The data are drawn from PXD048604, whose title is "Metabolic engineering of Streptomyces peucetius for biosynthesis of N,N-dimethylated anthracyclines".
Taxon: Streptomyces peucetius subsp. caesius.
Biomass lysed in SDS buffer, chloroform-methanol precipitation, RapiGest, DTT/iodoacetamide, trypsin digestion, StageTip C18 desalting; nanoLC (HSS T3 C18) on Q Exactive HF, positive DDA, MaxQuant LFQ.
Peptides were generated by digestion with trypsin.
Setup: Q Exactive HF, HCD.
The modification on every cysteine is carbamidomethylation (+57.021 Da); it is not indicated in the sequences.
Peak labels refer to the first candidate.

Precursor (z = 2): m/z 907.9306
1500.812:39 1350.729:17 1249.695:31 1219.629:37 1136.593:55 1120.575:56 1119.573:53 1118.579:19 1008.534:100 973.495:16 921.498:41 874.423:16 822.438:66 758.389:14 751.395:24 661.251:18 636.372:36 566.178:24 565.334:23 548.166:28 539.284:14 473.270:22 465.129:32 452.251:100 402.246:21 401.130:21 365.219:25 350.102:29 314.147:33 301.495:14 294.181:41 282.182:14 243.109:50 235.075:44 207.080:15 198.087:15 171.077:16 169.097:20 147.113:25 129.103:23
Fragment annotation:
* 147.113 = y1
* 294.181 = y2
* 365.219 = y3
* 452.251 = y4
* 565.334 = y5
* 636.372 = y6
* 751.395 = y7
* 822.438 = y8
* 921.498 = y9
* 1008.534 = y10
* 1136.593 = y11
* 1350.729 = y13
* 235.075 = b2
* 350.102 = b3
* 465.129 = b4
* 566.178 = b5
* 129.103 = y1-H2O
* 1118.579 = y11-H2O
* 1119.573 = y11-NH3
* 171.077 = b2-CH4SO
* 401.130 = b4-CH4SO
* 548.166 = b5-H2O
* 661.251 = b6-H2O
* 207.080 = a2
* 1120.575 = y11-NH3 isotope
Peptide candidates:
  M[Oxidation]SDDTLQSVADAISAFK | 0.99
Monoisotopic mass: 1813.8404 Da
Mass error: +3.4 ppm
Explained intensity: 72%
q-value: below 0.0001
Precursor neutral mass: 1813.847 Da
Order not shown by the fragments: M1-S2